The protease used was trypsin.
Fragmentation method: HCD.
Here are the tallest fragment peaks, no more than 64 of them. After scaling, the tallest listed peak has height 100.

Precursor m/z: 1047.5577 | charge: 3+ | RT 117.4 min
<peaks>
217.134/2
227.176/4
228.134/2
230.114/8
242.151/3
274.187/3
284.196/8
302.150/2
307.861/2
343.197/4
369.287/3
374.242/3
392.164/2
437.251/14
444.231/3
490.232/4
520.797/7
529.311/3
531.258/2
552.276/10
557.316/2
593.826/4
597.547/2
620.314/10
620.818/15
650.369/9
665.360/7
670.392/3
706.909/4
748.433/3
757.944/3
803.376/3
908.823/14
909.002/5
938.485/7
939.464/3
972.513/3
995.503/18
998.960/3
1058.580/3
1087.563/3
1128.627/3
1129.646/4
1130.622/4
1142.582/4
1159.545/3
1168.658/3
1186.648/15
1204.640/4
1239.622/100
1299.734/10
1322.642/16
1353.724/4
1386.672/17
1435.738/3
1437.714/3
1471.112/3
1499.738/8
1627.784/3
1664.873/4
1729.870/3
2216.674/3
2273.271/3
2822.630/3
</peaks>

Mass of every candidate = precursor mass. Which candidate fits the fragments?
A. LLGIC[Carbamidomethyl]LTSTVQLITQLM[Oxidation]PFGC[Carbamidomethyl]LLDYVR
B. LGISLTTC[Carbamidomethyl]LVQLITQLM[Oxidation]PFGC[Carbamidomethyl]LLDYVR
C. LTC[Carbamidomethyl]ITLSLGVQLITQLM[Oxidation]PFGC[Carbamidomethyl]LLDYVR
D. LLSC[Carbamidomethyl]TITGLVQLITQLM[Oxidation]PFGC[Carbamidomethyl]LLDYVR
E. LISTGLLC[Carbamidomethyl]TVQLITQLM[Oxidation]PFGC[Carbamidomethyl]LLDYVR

Best fit: A
b and y ions that find a matching peak: 19 for A, 16 for B, 15 for C, 16 for D and 16 for E.

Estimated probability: 99%
Matched peaks: 274.187 (y2), 437.251 (y3), 552.276 (y4), 665.360 (y5), 938.485 (y7), 995.503 (y8), 1142.582 (y9), 1239.622 (y10), 620.314 (y10(2+)), 1386.672 (y11), 1499.738 (y12), 1627.784 (y13), 227.176 (b2), 284.196 (b3), 557.316 (b5), 670.392 (b6), 1058.580 (b10), 1186.648 (b11), 1299.734 (b12), 1435.738 (y12-CH4SO), 1168.658 (b11-H2O), 228.134 (internal VQ), 230.114 (internal TQ), 242.151 (internal QL), 302.150 (internal PFG), 343.197 (internal ITQ), 392.164 (internal M[Oxidation]PF), 444.231 (internal LGIC[Carbamidomethyl]), 490.232 (internal TQLM[Oxidation]), 620.818 (y10(2+)+i)